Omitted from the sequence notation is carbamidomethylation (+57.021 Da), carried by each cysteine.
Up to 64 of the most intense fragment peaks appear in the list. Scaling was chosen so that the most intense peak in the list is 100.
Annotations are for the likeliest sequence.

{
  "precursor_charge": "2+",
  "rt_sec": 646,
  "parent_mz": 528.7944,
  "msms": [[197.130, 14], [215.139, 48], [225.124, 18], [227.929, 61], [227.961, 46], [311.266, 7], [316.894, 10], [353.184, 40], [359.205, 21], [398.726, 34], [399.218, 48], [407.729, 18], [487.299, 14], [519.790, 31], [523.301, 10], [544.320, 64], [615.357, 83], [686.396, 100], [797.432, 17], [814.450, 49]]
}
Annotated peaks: 359.205 (y3), 487.299 (y4), 544.320 (y5), 615.357 (y6), 686.396 (y7), 814.450 (y8), 407.729 (y8++), 797.432 (y8-NH3), 398.726 (y8-H2O++), 399.218 (y8-NH3++), 225.124 (b2-H2O), 353.184 (b3-H2O), 215.139 (a2), 519.790 (precursor-H2O++)
Call: ELQAAGKSPR
Match confidence: 99%
Modifications: none | Chemical formula: C44H77N15O15 | Theoretical neutral mass: 1055.5724 Da | Intensity explained: 80% | Backbone bonds with an ion: 6 of 9 | Measured neutral mass: 1055.574 Da | Order not fixed by the main ion series: E1-L2, S8-R10

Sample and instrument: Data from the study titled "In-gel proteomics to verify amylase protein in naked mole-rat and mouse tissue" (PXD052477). Organisms in this study: Mus musculus and Heterocephalus glaber. The sample: extract: in-gel tryptic digest. The peptides come from proteins digested with trypsin. Instrument used: Orbitrap Exploris 480. Fragmentation used: HCD.